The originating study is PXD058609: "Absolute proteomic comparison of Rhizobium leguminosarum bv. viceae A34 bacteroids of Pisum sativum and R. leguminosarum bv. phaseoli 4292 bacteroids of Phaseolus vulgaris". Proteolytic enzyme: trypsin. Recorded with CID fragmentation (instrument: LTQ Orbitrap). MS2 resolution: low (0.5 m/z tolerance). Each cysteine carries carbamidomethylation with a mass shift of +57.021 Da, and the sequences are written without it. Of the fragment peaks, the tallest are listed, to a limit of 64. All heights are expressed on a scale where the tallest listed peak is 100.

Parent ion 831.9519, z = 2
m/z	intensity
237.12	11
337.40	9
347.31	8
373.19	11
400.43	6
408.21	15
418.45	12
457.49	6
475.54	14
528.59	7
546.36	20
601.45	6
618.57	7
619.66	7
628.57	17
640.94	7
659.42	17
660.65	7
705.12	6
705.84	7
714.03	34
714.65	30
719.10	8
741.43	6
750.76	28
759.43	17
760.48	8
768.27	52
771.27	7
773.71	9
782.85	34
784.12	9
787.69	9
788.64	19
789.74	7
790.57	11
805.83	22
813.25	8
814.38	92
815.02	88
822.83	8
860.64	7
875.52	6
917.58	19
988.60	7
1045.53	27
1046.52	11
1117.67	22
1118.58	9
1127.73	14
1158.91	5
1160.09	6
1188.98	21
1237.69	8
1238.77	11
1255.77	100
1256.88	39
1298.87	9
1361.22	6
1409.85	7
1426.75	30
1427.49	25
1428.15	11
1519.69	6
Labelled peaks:
y4 475.54
y5 546.36
y6 659.42
y7 788.64
y8 917.58
y9 988.60
y10 1045.53
y11 1158.91
y12 1255.77
y12^2+ 628.57
y14 1426.75
y14^2+ 714.03
y15^2+ 782.85
b2 237.12
b4 408.21
b6 618.57
b9 875.52
b11 1117.67
y4-H2O 457.49
y12-H2O 1237.69
y12-NH3 1238.77
y14-NH3 1409.85
y14-H2O^2+ 705.12
y15-H2O^2+ 773.71
b6-NH3 601.45
precursor-H2O^2+ 822.83
y7 M+1 789.74
y10 M+1 1046.52
b11 M+1 1118.58
y12 M+1 1256.88
What it could be:
1. VHGNPLGAEEIAATRK (prob. 0.99)
Mods: none
Elemental formula: C71H119N23O23
Theoretical neutral mass: 1661.8849 Da
Backbone bonds with an ion: 11 of 15